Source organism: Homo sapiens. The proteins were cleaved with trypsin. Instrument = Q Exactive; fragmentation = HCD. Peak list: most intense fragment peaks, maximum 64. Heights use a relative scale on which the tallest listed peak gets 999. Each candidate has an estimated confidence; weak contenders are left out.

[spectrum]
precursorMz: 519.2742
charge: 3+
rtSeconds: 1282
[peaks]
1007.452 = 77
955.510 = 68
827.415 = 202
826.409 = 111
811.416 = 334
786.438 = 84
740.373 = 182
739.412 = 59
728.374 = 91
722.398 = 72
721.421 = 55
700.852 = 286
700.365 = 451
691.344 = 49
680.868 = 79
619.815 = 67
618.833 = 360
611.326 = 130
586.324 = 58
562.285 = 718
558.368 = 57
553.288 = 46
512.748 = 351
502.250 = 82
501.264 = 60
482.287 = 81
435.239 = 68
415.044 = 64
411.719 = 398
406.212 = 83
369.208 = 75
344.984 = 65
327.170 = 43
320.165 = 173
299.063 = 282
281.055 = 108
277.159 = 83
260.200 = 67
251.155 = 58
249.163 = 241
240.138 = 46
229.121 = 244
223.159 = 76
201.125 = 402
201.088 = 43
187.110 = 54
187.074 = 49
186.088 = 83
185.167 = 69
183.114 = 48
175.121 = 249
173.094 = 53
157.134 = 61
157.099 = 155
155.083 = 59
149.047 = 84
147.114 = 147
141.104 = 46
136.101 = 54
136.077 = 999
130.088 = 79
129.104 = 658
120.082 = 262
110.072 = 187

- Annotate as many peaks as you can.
  y1: 175.121
y3: 435.239
y7²⁺: 411.719
y9²⁺: 512.748
y10²⁺: 562.285
y11²⁺: 618.833
y12²⁺: 700.365
b2: 157.099
b3: 320.165
b13²⁺: 691.344
a2: 129.104
int VS: 187.110
int YL-CO: 249.163
int YL: 277.159
Imm-Y: 136.077

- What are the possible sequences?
  GVYLVSDGSSRPYR (confidence 0.99)

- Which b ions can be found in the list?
  b2, b3 and b13.

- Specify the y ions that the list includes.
  y1, y3, y7, y9, y10, y11 and y12.

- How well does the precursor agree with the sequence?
  The mass error is +13.9 ppm, as the calculated m/z is 519.2670.

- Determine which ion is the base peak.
  Ion Imm-Y is the peak at m/z 136.077: the immonium ion of tyrosine.